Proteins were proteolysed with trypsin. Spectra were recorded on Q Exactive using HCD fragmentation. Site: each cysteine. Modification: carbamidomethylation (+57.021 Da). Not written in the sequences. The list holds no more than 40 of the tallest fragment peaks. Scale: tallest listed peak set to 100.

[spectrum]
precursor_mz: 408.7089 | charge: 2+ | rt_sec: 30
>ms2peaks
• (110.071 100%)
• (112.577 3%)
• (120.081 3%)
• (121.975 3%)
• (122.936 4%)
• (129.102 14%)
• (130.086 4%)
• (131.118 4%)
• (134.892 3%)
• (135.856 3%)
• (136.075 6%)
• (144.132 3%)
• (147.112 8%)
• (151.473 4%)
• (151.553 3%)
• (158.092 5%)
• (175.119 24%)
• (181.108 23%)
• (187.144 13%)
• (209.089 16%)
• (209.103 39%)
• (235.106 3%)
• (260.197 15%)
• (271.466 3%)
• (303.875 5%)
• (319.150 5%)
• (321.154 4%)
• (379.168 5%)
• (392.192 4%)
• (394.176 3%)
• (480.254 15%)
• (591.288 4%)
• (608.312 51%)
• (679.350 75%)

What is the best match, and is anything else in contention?
* HAQAAYR, 95%

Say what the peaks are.
110.071 (immonium H), 136.075 (immonium Y), 158.092 (y1-NH3), 175.119 (y1), 181.108 (a2), 209.103 (b2), 235.106 (int(AY)), 319.150 (b3-H2O), 321.154 (y2-NH3), 392.192 (y3-NH3), 480.254 (y4), 591.288 (y5-NH3), 608.312 (y5), 679.350 (y6)